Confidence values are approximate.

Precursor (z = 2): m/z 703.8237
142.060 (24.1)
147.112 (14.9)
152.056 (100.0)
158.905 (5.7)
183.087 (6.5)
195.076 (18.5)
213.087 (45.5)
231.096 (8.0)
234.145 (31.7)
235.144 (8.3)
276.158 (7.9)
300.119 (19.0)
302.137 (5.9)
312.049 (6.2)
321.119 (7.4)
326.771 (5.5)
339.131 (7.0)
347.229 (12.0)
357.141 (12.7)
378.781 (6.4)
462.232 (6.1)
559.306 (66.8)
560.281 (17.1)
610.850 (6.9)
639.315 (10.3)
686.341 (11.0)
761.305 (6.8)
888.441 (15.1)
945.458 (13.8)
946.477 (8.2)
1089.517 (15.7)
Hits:
1. [Acetyl]-STSGSGGGNTPDLSK (confidence 0.99)
Mods: acetylation on the N-terminus | Backbone bonds with an ion: 8 of 14 | Taxon: Caenorhabditis elegans | Observed mass: 1405.633 Da
Fragment matches:
142.060 (24.1) (unassigned)
147.112 (14.9) (y1)
152.056 (100.0) (unassigned)
158.905 (5.7) (unassigned)
183.087 (6.5) (unassigned)
195.076 (18.5) (unassigned)
213.087 (45.5) (b2-H2O)
231.096 (8.0) (b2)
234.145 (31.7) (y2)
235.144 (8.3) (unassigned)
276.158 (7.9) (unassigned)
300.119 (19.0) (b3-H2O)
302.137 (5.9) (unassigned)
312.049 (6.2) (unassigned)
321.119 (7.4) (unassigned)
326.771 (5.5) (unassigned)
339.131 (7.0) (unassigned)
347.229 (12.0) (y3)
357.141 (12.7) (b4-H2O)
378.781 (6.4) (unassigned)
462.232 (6.1) (unassigned)
559.306 (66.8) (y5)
560.281 (17.1) (unassigned)
610.850 (6.9) (unassigned)
639.315 (10.3) (unassigned)
686.341 (11.0) (unassigned)
761.305 (6.8) (unassigned)
888.441 (15.1) (y9)
945.458 (13.8) (y10)
946.477 (8.2) (unassigned)
1089.517 (15.7) (y12)

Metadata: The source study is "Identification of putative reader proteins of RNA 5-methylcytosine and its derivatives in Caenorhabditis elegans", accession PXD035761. Material from Caenorhabditis elegans was analysed. RNA pulldown study to find proteins that read 5-methylcytosine (m5C) and its oxidised derivatives (hm5C, hm5Cm, f5C) in C. elegans. Biotinylated RNA baits carrying modified cytosines in single-strand, double-strand and loop contexts were incubated with whole-worm lysates from gravid adults, with beads-only and unmodified-C baits as controls, in biological triplicate. Whole-worm lysate pulldown with biotinylated modified RNA baits; TCEP reduction, iodoacetamide alkylation, Lys-C/trypsin digestion, C18 desalting; nano RP-LC (50 cm EASY-Spray C18, 4 h gradient) on Q Exactive, DDA top-15 HCD; MaxQuant, iBAQ. Recorded for this sample: material: whole worm lysate, RNA bait pulldown; time: gravid adult; medium: NGM plates with E. coli HB101. Cleavage enzyme: trypsin. Instrument | Q Exactive. Multiply charged fragments may be listed at their singly charged m/z, since the data were charge-deconvoluted.